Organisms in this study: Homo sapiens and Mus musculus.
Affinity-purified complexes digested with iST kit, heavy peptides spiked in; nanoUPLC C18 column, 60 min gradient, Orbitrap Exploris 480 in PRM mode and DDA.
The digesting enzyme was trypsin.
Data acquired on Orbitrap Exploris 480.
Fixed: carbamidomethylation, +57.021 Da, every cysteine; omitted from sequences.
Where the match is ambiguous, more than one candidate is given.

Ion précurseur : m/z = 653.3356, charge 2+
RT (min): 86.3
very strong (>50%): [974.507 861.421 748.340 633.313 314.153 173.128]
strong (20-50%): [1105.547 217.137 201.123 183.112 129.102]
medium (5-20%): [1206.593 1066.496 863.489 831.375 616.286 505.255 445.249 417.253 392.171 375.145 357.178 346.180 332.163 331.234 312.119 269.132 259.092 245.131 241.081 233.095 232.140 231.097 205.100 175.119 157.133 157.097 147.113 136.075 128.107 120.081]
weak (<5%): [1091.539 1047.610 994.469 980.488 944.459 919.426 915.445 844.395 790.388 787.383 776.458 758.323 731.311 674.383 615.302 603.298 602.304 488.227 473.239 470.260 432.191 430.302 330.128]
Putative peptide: VTMLIDQLCGR
How sure: confident
PTMs: only the fixed ones | Formula: C54H96N16O17S2 | Monoisotopic mass: 1304.6581 Da | Observed mass: 1304.657 Da | Peptide ends: one end was not made by the enzyme | Stretches of unproven order: none
Assignments:
a2: 173.128
y1: 175.119
b2-H2O: 183.112
b2: 201.123
int TM-CO: 205.100
int ML-CO: 217.137
y2: 232.140
int TM: 233.095
int ML: 245.131
b3-H2O: 314.153
b3: 332.163
int TML: 346.180
int IDQ: 357.178
y3-NH3: 375.145
y3: 392.171
a4: 417.253
b4: 445.249
int LIDQ: 470.260
int MLID: 473.239
y4-NH3: 488.227
y4: 505.255
y5-NH3: 616.286
y5: 633.313
y6-NH3: 731.311
y6: 748.340
y7-NH3: 844.395
y7: 861.421
y8: 974.507
y9: 1105.547
y10: 1206.593